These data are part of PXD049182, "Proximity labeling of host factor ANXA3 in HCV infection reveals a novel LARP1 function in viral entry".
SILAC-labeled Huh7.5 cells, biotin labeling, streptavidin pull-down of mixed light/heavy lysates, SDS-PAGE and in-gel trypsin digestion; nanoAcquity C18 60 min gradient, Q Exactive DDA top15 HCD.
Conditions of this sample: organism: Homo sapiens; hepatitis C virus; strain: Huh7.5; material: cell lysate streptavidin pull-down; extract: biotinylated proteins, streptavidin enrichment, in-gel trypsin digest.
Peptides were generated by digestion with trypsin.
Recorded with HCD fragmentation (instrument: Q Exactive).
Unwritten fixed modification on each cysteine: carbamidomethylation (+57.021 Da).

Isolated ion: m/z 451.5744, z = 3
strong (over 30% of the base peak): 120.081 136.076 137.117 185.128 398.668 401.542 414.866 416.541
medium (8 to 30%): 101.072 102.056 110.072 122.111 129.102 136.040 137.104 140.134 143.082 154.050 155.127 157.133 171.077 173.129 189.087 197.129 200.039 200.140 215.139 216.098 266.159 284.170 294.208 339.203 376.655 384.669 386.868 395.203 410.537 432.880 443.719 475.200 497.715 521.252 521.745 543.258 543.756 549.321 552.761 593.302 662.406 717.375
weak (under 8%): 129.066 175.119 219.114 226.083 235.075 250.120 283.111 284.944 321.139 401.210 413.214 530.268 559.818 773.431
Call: SM[Oxidation]TNLQIK[Label:13C(6)15N(2)]EEK[Label:13C(6)15N(2)], probability 0.85; alternatively anything else, probability 0.15
PTMs: oxidation on M2, a heavy SILAC label on K8 and a heavy SILAC label on K11
Chemical formula: C43[13C]12H97N11[15N]4O21S
Monoisotopic mass: 1351.6988 Da
Mass error: +1.9 ppm
Bond coverage: 6 of 10
Peak assignments: immonium Q (101.072); immonium E (102.056); y(1)-18 (137.117); y(1) (155.127); b(2)-64 (171.077); b(2) (235.075); y(2)-18 (266.159); y(2) (284.170); y(3)-18 (395.203); y(3) (413.214); y(4) (549.321); y(9)(2+) (559.818); y(5) (662.406); y(6)-17 (773.431)